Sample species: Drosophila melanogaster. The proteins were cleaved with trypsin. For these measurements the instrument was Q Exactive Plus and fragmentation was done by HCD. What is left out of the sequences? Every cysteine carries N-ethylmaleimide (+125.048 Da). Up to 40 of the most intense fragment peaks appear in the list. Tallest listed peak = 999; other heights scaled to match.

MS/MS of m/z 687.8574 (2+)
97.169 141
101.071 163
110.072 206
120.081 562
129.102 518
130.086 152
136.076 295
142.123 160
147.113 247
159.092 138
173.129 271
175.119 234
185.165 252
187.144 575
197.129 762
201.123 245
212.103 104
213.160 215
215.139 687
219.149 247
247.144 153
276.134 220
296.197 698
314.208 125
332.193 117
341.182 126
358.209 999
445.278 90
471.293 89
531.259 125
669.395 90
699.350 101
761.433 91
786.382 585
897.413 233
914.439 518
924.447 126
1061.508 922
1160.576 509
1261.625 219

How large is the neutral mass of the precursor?
Applying (m/z − 1.00728) × 2 yields 1373.700 Da.

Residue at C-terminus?
Lysine, written K.

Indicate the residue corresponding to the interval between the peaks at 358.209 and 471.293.
Spacing 113.084 -> leucine or isoleucine (L/I), residue mass 113.084.

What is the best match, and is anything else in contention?
ITVFQSCLPNK (0.99)

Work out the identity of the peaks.
Q immonium (101.071), F immonium (120.081), y1-H2O (129.102), y1-NH3 (130.086), y1 (147.113), int. TV-CO (173.129), a2 (187.144), b2-H2O (197.129), int. TV (201.123), int. PN (212.103), b2 (215.139), int. VF-CO (219.149), int. VF (247.144), int. FQ (276.134), b3-H2O (296.197), b3 (314.208), y3-NH3 (341.182), y3 (358.209), y4 (471.293), y8++ (531.259), y5 (699.350), y6 (786.382), y7-NH3 (897.413), y7 (914.439), y8 (1061.508), y9 (1160.576), y10 (1261.625)

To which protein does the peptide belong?
Secretory 24AB, isoform A (Sec24AB, A1Z813), residues 715 to 725; number of other genes with the same peptide: 1.

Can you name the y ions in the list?
y1, y3, y4, y5, y6, y7, y8, y9 and y10.

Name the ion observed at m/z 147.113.
The m/z 147.113 peak is y1, meaning the last residue (K), charge 1+.